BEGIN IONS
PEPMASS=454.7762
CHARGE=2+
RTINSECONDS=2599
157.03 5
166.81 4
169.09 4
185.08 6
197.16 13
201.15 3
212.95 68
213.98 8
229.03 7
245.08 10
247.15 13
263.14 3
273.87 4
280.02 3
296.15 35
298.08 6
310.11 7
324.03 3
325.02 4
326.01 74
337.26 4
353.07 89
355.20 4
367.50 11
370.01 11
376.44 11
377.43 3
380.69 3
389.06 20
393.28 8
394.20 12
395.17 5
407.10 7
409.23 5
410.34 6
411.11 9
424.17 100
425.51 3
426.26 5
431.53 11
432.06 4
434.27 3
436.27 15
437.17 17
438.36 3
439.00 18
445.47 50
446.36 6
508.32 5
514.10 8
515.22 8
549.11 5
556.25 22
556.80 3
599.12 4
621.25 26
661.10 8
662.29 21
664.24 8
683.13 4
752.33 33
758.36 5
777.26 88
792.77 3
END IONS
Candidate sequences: {"GVPVVPDIL": 0.95}
Formula: C43H73N9O12; Intensity explained: 32%; Cleavages seen: 4 of 8; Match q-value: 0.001; Measured neutral mass: 907.538 Da; Specificity: one end was not made by the enzyme; Order not fixed by the main ion series: G1-V2, P3-V4, V5-D7
Fragment matches: 245.08 = y2 | 556.25 = y5 | 752.33 = y7 | 157.03 = b2 | 353.07 = b4 | 664.24 = b7 | 777.26 = b8 | 434.27 = b5-H2O | 445.47 = parent-H2O++

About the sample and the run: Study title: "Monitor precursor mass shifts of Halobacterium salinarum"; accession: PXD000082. Species listed for the study: Halobacterium salinarum and Homo sapiens. Conditions of this sample: strain: NRC-1; material: gas vesicle-depleted cell lysate; medium: complex Halobacterium medium with trace metals (CM+). Digestion of the proteins employed trypsin. Instrument: LTQ Orbitrap (fragmentation by CID). Expect fragment mass errors of up to 0.5 m/z.